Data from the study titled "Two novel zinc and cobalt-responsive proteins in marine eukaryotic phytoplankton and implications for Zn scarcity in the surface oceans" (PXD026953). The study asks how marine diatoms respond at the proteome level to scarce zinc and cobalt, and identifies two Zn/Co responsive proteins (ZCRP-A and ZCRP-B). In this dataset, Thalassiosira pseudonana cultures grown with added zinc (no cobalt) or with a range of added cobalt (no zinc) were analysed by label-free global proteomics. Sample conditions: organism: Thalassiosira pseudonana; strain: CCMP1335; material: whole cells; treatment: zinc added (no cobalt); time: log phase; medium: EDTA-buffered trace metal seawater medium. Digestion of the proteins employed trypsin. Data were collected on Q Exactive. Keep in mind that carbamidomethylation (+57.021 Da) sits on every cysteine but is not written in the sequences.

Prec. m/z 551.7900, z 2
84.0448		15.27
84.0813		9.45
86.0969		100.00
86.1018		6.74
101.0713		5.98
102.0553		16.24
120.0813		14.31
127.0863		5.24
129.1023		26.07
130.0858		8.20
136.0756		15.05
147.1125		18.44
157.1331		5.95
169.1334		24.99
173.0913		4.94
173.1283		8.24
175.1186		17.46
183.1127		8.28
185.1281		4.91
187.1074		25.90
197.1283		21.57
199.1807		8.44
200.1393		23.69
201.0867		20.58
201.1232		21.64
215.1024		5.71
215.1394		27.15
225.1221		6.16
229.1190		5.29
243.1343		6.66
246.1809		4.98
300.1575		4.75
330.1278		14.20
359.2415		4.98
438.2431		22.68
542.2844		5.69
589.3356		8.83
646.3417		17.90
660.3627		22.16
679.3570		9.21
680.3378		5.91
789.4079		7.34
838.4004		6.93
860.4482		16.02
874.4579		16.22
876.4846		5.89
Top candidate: ELAEATELAR (confidence 99%)
Elemental formula: C46H79N13O18
Theoretical neutral mass: 1101.5666 Da
Explained intensity: 37%
Backbone bonds with an ion: 6 of 9
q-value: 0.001
Observed mass: 1101.565 Da
Peak annotations: 84.0448 -> immonium E-H2O | 86.0969 -> immonium L/I | 102.0553 -> a_1 | 175.1186 -> y_1 | 215.1394 -> a_2 | 225.1221 -> b_2-H2O | 243.1343 -> b_2 | 359.2415 -> y_3 | 589.3356 -> y_5 | 660.3627 -> y_6 | 789.4079 -> y_7 | 860.4482 -> y_8